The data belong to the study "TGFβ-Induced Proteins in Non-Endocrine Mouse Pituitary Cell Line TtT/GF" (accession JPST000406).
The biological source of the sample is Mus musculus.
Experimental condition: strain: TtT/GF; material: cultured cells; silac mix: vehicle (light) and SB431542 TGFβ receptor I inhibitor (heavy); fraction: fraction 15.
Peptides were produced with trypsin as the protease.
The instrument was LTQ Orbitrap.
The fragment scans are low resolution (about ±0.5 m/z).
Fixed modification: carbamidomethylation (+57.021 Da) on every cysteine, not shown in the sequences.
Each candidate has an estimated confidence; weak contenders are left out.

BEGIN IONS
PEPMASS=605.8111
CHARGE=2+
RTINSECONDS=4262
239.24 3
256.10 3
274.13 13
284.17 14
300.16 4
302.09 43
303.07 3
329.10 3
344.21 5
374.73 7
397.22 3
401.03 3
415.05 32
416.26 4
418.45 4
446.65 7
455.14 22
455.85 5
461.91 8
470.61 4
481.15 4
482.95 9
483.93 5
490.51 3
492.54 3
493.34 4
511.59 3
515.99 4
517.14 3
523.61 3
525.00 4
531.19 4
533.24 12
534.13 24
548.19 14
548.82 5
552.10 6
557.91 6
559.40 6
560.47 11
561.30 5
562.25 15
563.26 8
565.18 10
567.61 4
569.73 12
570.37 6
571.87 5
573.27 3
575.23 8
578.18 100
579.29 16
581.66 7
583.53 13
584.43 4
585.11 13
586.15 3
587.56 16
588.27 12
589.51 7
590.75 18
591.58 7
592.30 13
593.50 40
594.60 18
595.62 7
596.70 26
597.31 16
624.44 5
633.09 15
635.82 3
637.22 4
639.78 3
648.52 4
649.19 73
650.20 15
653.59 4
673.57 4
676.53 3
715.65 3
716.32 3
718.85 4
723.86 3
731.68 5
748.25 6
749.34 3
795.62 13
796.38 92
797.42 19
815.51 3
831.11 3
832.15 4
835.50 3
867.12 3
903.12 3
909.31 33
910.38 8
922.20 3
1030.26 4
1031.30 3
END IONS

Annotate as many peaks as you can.
344.21 is y2, 481.15 is y3, 578.18 is y4, 649.19 is y5, 796.38 is y6, 909.31 is y7, 455.14 is y7^2, 548.19 is y8^2, 302.09 is b2, 415.05 is b3, 562.25 is b4, 633.09 is b5, 1030.26 is b8, 284.17 is b2-18, 274.13 is a2, 534.13 is a4, 596.70 is precursor-18^2, 579.29 is y4+i, 650.20 is y5+i, 797.42 is y6+i, 910.38 is y7+i, 1031.30 is b8+i

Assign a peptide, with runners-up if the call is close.
DWLFAPHYR[Label:13C(6)]
Match confidence: 99%

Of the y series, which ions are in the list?
y2, y3, y4, y5, y6, y7 and y8.